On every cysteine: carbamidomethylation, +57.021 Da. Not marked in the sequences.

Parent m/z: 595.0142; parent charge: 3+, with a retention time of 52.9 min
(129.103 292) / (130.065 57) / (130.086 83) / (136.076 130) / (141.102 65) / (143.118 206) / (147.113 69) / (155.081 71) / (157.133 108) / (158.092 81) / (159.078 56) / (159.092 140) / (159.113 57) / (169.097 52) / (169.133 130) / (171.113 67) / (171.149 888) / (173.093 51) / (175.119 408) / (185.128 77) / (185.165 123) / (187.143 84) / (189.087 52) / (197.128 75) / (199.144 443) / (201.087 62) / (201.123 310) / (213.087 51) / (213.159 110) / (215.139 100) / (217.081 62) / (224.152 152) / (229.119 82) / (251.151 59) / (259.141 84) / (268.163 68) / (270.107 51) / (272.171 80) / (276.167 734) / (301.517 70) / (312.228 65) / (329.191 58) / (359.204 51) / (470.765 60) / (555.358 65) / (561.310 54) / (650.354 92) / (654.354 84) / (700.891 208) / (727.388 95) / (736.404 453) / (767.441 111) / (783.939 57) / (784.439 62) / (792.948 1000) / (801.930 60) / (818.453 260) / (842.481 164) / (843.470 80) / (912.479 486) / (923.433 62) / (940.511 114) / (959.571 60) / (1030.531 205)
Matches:
- VVLATIRPDGSLWVTR: confident
Mods: none
Molecular formula: C81H135N23O22
Calculated mass: 1782.0152 Da
Precursor mass error: +3.1 ppm
Cleavages seen: 9 of 15
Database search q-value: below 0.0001
Neutral mass: 1782.021 Da
Peak assignments: AT-H2O internal = 155.08; LA-CO internal = 157.13; y1-NH3+ = 158.09; Imm-W = 159.09; a2+ = 171.15; AT internal = 173.09; y1+ = 175.12; LA internal = 185.13; VL-CO internal = 185.17; TI-CO internal = 187.14; TI-H2O internal = 197.13; b2+ = 199.14; SL internal = 201.12; PD internal = 213.09; VL internal = 213.16; TI internal = 215.14; y2-NH3+ = 259.14; PDG internal = 270.11; y2+ = 276.17; b3+ = 312.23; y5-NH3++ = 329.19; y4+ = 561.31; y12++ = 700.89; y13++ = 736.40; y14-H2O++ = 783.94; y14-NH3++ = 784.44; y14++ = 792.95; y7+ = 818.45; y15++ = 842.48; y9+ = 1030.53

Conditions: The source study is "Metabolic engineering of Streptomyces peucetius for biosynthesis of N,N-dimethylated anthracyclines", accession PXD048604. The biological material was derived from Streptomyces peucetius subsp. caesius. The sample was digested using trypsin. How were the spectra acquired? On Q Exactive HF, using HCD.